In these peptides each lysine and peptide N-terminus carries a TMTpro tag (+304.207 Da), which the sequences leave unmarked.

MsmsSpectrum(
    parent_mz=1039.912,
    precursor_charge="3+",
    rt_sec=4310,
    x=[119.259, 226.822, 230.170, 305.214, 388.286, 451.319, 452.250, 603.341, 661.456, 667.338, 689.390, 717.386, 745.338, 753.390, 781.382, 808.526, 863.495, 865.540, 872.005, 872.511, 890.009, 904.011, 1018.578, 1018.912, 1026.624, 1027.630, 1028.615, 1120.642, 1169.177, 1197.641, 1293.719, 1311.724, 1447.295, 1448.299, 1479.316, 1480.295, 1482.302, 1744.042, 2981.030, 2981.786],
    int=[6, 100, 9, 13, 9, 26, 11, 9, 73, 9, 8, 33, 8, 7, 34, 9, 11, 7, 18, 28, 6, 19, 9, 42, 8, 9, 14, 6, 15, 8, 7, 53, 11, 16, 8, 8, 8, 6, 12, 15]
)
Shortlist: {"M(+15.99)TNNPPSAQIKPGEYGFPLK": 0.99}
Calculated mass: 3116.7150 Da
Explained intensity: 56%
Measured neutral mass: 3116.714 Da
Stretches of unproven order: T2-N3, P6-I10, P12-E14, P18-L19
Explained peaks:
y1 451.319
y3 661.456
y4 808.526
y5 865.540
y6 1028.615
y9 1311.724
y10 1744.042
y10++ 872.511
y15++ 1120.642
y16++ 1169.177
b1 452.250
b3 667.338
b4 781.382
b11++ 904.011
y8-NH3 1197.641
y9-H2O 1293.719
b3-CH4SO 603.341
b4-CH4SO 717.386
a4 753.390
prec-CH4SO+++ 1018.578
intact tag 305.214

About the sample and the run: Enzyme used for proteolysis: trypsin. The experiment used Orbitrap Fusion Lumos as its mass spectrometer.